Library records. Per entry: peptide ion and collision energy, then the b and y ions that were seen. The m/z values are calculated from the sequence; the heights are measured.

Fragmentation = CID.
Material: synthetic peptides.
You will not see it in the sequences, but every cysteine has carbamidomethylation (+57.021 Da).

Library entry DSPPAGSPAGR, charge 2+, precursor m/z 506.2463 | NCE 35
405.217 → 100 <y9^2>; 712.374 → 11 <y8>; 544.284 → 7 <y6>; 400.230 → 5 <y4>; 468.209 → 3 <b5>; 487.262 → 3 <y5>; 612.262 → 3 <b7>; 448.733 → 2 <y10^2>; 615.321 → 2 <y7>; 809.426 → 2 <y9>;
525.230 → 1 <b6>; 300.119 → 1 <b3>; 356.690 → 1 <y8^2>; 203.066 → 1 <b2>; 232.140 → 1 <y2>; 175.119 → 1 <y1>; 780.352 → 1 <b9>; 303.178 → 1 <y3>; 837.374 → 1 <b10>; 709.315 → 1 <b8>;
308.164 → 1 <y7^2>; 244.135 → 1 <y5^2>; 896.458 → 1 <y10>; 272.646 → 1 <y6^2>

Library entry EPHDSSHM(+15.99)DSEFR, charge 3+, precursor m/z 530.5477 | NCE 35
322.187 → 100 <y2>; 613.741 → 43 <y10^2>; 512.711 → 30 <y8^2>; 556.227 → 29 <y9^2>; 682.270 → 28 <y11^2>; 653.253 → 21 <b6>; 653.289 → 21 <y5>; 400.666 → 20 <y6^2>; 800.324 → 17 <y6>; 634.728 → 15 <b11^2>;
538.262 → 13 <y4>; 469.177 → 10 <b8^2>; 469.195 → 10 <y7^2>; 451.230 → 3 <y3>; 479.188 → 2 <b4>; 227.103 → 2 <b2>; 708.262 → 2 <b12^2>; 395.659 → 2 <b7^2>; 526.691 → 2 <b9^2>; 364.162 → 2 <b3>;
790.311 → 1 <b7>; 175.119 → 1 <y1>; 570.207 → 1 <b10^2>; 730.797 → 1 <y12^2>; 226.119 → 1 <y3^2>; 1052.374 → 1 <b9>; 566.221 → 1 <b5>; 240.098 → 1 <b4^2>

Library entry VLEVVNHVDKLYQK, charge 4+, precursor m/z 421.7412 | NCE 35
528.963 → 100 <y13^3>; 448.254 → 28 <y11^3>; 213.160 → 24 <b2>; 671.878 → 21 <y11^2>; 622.343 → 19 <y10^2>; 572.809 → 8 <y9^2>; 342.202 → 3 <b3>; 515.788 → 3 <y8^2>; 397.724 → 3 <y6^2>; 447.258 → 3 <y7^2>;
340.211 → 2 <y5^2>; 382.208 → 2 <y9^3>; 736.399 → 2 <y12^2>; 276.163 → 2 <y4^2>; 438.235 → 2 <y3>; 415.231 → 2 <y10^3>; 551.319 → 1 <y4>; 654.382 → 1 <b6>; 441.271 → 1 <b4>; 344.194 → 1 <y8^3>;
540.339 → 1 <b5>; 794.441 → 1 <y6>; 567.319 → 1 <b10^2>; 396.224 → 1 <b7^2>; 275.171 → 1 <y2>; 147.113 → 1 <y1>; 679.414 → 1 <y5>; 378.549 → 1 <b10^3>; 513.284 → 1 <b13^3>; 623.861 → 1 <b11^2>;
1005.536 → 1 <b9>; 138.089 → 1 <y2^2>; 791.441 → 1 <b7>; 893.509 → 1 <y7>; 227.143 → 1 <y5^3>; 705.393 → 1 <b12^2>; 416.243 → 1 <b11^3>; 298.508 → 1 <y7^3>; 890.509 → 1 <b8>; 470.598 → 1 <b12^3>;
265.485 → 1 <y6^3>; 769.422 → 1 <b13^2>

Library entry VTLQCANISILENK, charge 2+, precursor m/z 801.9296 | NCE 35
703.398 → 100 <y6>; 1161.593 → 79 <y10>; 503.282 → 66 <y4>; 701.872 → 54 <y12^2>; 1001.563 → 44 <y9>; 930.525 → 42 <y8>; 900.461 → 35 <b8>; 645.330 → 24 <y11^2>; 816.483 → 20 <y7>; 1100.577 → 19 <b10>;
616.366 → 19 <y5>; 1289.652 → 17 <y11>; 390.198 → 17 <y3>; 1213.661 → 15 <b11>; 261.156 → 12 <y2>; 752.395 → 12 <y13^2>; 1342.703 → 10 <b12>; 442.266 → 8 <b4>; 787.377 → 8 <b7>; 673.334 → 7 <b6>;
602.297 → 7 <b5>; 987.493 → 6 <b9>; 1402.736 → 5 <y12>; 1456.746 → 3 <b13>; 581.300 → 2 <y10^2>; 314.207 → 1 <b3>; 501.285 → 1 <y9^2>; 1503.784 → 1 <y13>

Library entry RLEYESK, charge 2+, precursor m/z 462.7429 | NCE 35
691.341 → 100 <b5>; 234.145 → 42 <y2>; 778.373 → 19 <b6>; 399.235 → 11 <b3>; 562.298 → 7 <b4>; 526.251 → 6 <y4>; 147.113 → 4 <y1>; 768.377 → 2 <y6>; 363.187 → 1 <y3>; 655.293 → 1 <y5>;
270.192 → 1 <b2>; 389.690 → 1 <b6^2>; 384.692 → 1 <y6^2>; 346.174 → 1 <b5^2>; 328.150 → 1 <y5^2>

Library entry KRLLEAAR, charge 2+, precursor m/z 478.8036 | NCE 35
672.404 → 100 <y6>; 640.414 → 89 <b5>; 317.193 → 80 <y3>; 782.488 → 71 <b7>; 414.756 → 66 <y7^2>; 175.119 → 60 <y1>; 559.320 → 37 <y5>; 446.236 → 35 <y4>; 285.203 → 26 <b2>; 828.505 → 18 <y7>;
711.451 → 15 <b6>; 511.371 → 14 <b4>; 391.748 → 14 <b7^2>; 398.287 → 12 <b3>; 356.229 → 8 <b6^2>; 246.156 → 7 <y2>; 336.706 → 6 <y6^2>; 256.189 → 6 <b4^2>; 280.164 → 3 <y5^2>